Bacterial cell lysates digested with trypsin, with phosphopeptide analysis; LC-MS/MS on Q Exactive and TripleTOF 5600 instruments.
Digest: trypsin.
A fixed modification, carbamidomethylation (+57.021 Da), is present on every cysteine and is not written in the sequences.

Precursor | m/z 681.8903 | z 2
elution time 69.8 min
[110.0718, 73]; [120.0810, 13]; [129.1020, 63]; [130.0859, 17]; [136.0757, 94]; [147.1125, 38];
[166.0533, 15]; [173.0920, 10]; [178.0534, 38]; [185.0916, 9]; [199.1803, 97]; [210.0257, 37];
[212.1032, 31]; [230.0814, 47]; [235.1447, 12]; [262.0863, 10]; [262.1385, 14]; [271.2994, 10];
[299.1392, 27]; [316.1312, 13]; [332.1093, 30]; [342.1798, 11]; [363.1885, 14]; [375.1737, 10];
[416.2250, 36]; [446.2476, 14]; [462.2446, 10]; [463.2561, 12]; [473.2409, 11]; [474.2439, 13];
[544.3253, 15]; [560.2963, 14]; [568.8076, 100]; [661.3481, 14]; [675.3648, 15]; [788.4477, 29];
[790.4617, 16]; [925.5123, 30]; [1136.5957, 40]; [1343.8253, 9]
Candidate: IIPNHLQAITDK
How sure: low
Other possibilities: IIPNHIQAITDK (low)
The I/L forms fit the peaks equally well.
Neutral mass: 1361.766 Da
Assignments, assuming the first: {"147.1125": "y1 +K", "262.1385": "y2 +D", "363.1885": "y3 +T", "675.3648": "y6 +QAI", "788.4477": "y7 +L", "925.5123": "y8 +H", "463.2561": "y8²⁺", "1136.5957": "y10 +PN", "568.8076": "y10²⁺", "129.1020": "y1-H2O", "130.0859": "y1-NH3", "560.2963": "y10-NH3²⁺", "199.1803": "a2", "212.1032": "int PN", "462.2446": "int IPNH", "110.0718": "imm(H)"}